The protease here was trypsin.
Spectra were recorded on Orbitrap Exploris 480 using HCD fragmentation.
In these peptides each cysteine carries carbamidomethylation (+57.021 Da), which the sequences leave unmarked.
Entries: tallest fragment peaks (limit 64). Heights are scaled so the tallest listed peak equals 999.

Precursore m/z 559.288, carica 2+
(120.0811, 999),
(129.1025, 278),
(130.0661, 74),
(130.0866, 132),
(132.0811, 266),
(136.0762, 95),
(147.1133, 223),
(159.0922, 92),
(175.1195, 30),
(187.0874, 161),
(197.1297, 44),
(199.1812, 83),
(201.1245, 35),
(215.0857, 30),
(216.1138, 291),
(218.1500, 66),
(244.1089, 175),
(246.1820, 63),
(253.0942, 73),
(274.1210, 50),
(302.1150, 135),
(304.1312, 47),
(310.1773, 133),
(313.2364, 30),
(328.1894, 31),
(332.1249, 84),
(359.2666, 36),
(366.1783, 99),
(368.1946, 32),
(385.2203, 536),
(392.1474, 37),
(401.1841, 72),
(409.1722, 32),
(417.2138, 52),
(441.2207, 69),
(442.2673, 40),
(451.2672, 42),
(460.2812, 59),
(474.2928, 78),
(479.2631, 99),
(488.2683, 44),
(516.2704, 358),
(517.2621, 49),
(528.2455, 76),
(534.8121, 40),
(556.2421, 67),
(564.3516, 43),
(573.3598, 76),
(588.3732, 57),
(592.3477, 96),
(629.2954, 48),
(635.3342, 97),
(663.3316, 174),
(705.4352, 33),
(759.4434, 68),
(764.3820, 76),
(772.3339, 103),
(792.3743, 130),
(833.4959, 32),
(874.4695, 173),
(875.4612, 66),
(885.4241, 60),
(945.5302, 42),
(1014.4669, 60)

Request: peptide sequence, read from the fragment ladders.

For the precursor at m/z 559.288 in charge state 2+, the neutral mass is 1116.561 Da.

y ladder, starting at 19.018 for water plus a proton, read from the C-terminus:
y1 147.1133: +128.0955 = K
y2 246.1820: +99.0687 = V
y3 359.2666: +113.0846 = L/I
y4 474.2928: +115.0262 = D
y5 573.3598: +99.0670 = V
y6 759.4434: +186.0836 = W
y7 874.4695: +115.0261 = D
Last y ion to MH+: 243.10 = a gap, perhaps D + Q, or E + N, or G + W

The steps fix {243.10}DWVDLVK, where a mass stands for residues that they leave open. L is written for L/I.

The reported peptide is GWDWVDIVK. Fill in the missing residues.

GW weighs 243.101, for the gap of 243.10.
Whole peptide: calculated 1116.560 Da, measured 1116.561.

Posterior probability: 99%
Fragment assignments: 216.1138 a2, 129.1025 y1-H2O, 147.1133 y1, 244.1089 b2, 874.4695 y7, 130.0866 y1-NH3, 159.0922 imm W, 474.2928 y4, 573.3598 y5, 759.4434 y6, 246.1820 y2, 359.2666 y3